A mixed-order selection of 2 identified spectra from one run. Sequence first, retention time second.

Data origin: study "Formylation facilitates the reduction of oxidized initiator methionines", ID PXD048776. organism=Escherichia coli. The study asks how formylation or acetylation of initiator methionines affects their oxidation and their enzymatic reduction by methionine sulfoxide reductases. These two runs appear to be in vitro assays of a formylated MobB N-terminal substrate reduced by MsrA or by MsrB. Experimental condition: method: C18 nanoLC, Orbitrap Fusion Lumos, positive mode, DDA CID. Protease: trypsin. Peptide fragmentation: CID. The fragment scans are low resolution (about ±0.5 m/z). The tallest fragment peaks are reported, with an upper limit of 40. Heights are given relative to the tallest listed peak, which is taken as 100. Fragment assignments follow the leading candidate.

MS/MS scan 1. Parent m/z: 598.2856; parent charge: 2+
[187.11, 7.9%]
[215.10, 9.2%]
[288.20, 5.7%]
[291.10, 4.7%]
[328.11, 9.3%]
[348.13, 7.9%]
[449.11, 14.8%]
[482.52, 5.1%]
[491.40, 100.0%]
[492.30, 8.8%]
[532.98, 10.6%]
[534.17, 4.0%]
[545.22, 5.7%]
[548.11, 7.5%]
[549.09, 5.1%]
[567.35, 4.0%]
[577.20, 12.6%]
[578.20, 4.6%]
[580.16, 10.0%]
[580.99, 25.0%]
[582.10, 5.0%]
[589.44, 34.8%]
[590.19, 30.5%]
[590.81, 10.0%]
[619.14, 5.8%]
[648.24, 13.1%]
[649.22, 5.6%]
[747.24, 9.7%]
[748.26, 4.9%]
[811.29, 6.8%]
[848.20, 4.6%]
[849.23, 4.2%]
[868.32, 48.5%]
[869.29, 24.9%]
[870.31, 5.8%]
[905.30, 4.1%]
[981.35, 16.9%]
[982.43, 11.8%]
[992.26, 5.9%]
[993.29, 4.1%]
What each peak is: 291.10 y3 +SGK | 348.13 y4 +G | 449.11 y5 +T | 577.20 y6 +Q | 648.24 y7 +A | 811.29 y8 +M[+31.9898] | 868.32 y9 +G | 981.35 y10 +L | 491.40 y10++ | 215.10 b2 +DV | 328.11 b3 +L | 548.11 b5 +GM[+31.9898] | 619.14 b6 +A | 747.24 b7 +Q | 848.20 b8 +T | 905.30 b9 +G | 992.26 b10 +S | 589.44 prec-H2O++ | 578.20 y6 M+1 | 649.22 y7 M+1 | 748.26 b7 M+1 | 869.29 y9 M+1 | 982.43 y10 M+1 | 993.29 b10 M+1
Suggested sequence: DVLGM[+31.9898]AQTGSGK
Probability correct: 90%
Recorded at 35.0 min

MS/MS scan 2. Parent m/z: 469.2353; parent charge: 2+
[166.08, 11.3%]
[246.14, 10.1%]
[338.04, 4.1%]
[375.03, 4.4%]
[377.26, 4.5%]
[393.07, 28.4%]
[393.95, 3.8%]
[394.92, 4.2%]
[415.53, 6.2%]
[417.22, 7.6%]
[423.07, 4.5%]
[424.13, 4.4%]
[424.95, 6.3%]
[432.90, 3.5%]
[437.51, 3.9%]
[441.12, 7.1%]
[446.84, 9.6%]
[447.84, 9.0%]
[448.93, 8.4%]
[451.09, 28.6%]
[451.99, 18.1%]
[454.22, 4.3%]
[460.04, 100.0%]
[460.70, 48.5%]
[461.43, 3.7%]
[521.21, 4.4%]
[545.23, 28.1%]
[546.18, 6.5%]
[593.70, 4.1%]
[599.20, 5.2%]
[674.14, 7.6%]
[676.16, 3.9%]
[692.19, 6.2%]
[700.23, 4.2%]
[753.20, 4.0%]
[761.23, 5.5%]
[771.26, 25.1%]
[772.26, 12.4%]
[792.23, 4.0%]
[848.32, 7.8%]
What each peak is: 393.07 y4 | 521.21 y5 +Q | 417.22 b4 | 545.23 b5 +Q | 761.23 b7 +DT | 848.32 b8 +S | 375.03 y4-H2O | 460.04 prec-H2O++ | 393.95 y4 M+1 | 546.18 b5 M+1
Suggested sequence: VGLFQDTSA
Probability correct: 95%
Recorded at 68.1 min